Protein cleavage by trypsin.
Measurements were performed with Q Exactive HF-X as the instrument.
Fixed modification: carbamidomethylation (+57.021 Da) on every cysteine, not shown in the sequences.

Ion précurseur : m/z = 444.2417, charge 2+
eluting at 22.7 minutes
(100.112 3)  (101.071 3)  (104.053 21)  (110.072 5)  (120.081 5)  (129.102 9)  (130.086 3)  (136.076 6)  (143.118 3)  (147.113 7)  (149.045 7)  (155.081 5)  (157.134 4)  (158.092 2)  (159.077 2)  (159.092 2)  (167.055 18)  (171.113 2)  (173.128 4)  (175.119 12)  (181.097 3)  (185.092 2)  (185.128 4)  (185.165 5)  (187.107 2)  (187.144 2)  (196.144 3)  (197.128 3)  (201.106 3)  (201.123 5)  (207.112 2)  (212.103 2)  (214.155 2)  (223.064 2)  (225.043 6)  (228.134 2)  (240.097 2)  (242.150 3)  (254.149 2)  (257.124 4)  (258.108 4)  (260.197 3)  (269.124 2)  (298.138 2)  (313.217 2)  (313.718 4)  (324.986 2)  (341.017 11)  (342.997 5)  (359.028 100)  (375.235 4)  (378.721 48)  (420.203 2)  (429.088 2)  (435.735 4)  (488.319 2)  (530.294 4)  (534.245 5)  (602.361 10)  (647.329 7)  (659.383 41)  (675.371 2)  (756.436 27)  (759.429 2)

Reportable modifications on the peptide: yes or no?
Negative.

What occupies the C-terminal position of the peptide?
R, arginine.

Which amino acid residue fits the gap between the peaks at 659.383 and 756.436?
The difference is 97.053, which corresponds to proline (P), residue mass 97.053.

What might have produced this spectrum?
* MPGGGIVTR (confidence 99%)

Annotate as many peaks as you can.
{"imm(M)": 104.053, "y_1-NH3+": 158.092, "y_1+": 175.119, "a_2+": 201.106, "int(PGG)": 212.103, "int(GGI)": 228.134, "int(PGGG)": 269.124, "y_3+": 375.235, "y_8++": 378.721, "y_4+": 488.319, "y_6+": 602.361, "y_7+": 659.383, "y_8+": 756.436}

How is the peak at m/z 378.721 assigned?
The peak at m/z 378.721 is assigned to y_8++, which represents the last 8 residues (PGGGIVTR), charge 2+.